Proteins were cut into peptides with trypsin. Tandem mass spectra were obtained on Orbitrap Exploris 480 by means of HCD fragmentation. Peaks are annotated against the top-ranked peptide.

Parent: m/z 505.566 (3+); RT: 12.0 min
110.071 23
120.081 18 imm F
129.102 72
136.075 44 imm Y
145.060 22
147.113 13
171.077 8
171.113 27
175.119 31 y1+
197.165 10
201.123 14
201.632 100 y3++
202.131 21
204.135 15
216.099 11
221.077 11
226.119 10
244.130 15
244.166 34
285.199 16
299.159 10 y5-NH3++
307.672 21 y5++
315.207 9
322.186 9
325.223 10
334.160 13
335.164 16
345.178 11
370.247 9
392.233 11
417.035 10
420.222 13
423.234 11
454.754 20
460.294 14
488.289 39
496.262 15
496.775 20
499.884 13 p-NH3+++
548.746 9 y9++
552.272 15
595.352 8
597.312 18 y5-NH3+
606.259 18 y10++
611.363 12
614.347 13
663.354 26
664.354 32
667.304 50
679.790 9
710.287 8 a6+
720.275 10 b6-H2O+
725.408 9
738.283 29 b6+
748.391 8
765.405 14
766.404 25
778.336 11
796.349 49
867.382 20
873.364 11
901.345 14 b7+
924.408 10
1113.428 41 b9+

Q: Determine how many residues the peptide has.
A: 12 amino acid residues.

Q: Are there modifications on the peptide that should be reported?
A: Modifications to report: none.

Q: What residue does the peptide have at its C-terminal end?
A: Arginine [R].

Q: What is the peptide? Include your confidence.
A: FRDECSYPDARR
Conf.: 99%

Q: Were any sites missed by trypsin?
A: Uncut after R2 and R11; total 2.